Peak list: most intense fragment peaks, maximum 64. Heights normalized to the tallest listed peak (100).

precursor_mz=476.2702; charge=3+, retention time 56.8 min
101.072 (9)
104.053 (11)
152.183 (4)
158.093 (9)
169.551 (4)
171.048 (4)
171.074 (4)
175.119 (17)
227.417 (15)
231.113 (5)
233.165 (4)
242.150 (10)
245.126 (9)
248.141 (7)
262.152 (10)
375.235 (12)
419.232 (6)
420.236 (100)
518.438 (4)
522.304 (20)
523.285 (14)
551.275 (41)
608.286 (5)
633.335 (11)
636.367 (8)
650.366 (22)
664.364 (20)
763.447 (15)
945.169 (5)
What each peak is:
  101.072 imm Q
  104.053 imm M
  158.093 y1-NH3
  175.119 y1
  242.150 internal LQ
  245.126 y2-NH3
  262.152 y2
  375.235 y3
  420.236 b1
  522.304 y4
  523.285 a2
  551.275 b2
  633.335 y5-NH3
  636.367 a3
  650.366 y5
  664.364 b3
  763.447 y6
Putative peptide: (itraq8)-DMILQFISR
Chance of being right: 99%
Competing matches: n/a
Monoisotopic mass: 1425.7957 Da
Precursor mass error: -4.8 ppm
Cleavages seen: 8 of 8
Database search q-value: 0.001
Protein: Dynamin-2 (DNM2, A0A452G5J8)
Position in protein: 158-166
Organism: Capra hircus

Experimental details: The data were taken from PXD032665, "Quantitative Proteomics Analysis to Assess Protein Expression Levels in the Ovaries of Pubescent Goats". Sample source (organism): Capra hircus. Experimental condition: strain: Anhui white goat; material: ovary; itraq mix: prepubertal and pubertal ovaries. For digestion, trypsin was used. The measurements were made on Q Exactive HF.